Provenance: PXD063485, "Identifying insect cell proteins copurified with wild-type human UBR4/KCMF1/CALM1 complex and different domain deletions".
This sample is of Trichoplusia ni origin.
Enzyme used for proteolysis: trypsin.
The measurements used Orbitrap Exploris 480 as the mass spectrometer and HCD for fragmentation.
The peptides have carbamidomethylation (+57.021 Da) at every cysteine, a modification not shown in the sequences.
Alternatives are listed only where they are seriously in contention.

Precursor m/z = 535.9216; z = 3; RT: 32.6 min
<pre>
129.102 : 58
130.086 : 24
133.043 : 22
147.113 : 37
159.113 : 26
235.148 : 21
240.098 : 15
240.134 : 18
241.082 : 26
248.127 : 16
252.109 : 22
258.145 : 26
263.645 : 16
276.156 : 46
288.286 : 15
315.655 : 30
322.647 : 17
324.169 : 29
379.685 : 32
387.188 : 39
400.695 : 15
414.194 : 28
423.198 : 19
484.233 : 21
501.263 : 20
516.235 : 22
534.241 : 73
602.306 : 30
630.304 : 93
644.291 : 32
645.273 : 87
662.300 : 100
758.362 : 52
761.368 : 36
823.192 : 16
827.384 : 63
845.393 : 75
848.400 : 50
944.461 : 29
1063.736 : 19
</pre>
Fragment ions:
147.113  y1
276.156  y2
534.241  y4
662.300  y5
761.368  y6
848.400  y7
501.263  b4
630.304  b5
315.655  b5^2+
758.362  b6
379.685  b6^2+
845.393  b7
423.198  b7^2+
944.461  b8
129.102  y1-H2O
130.086  y1-NH3
258.145  y2-H2O
387.188  y3-H2O
516.235  y4-H2O
644.291  y5-H2O
645.273  y5-NH3
322.647  y5-H2O^2+
484.233  b4-NH3
827.384  b7-H2O
414.194  b7-H2O^2+
133.043  a1
602.306  a5
Candidates:
- CARLEQSVQEEEK 99%
Calculated mass: 1604.7464 Da
Error: -2.2 ppm
Share of listed intensity explained: 82%
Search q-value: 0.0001
Organism: Trichoplusia ni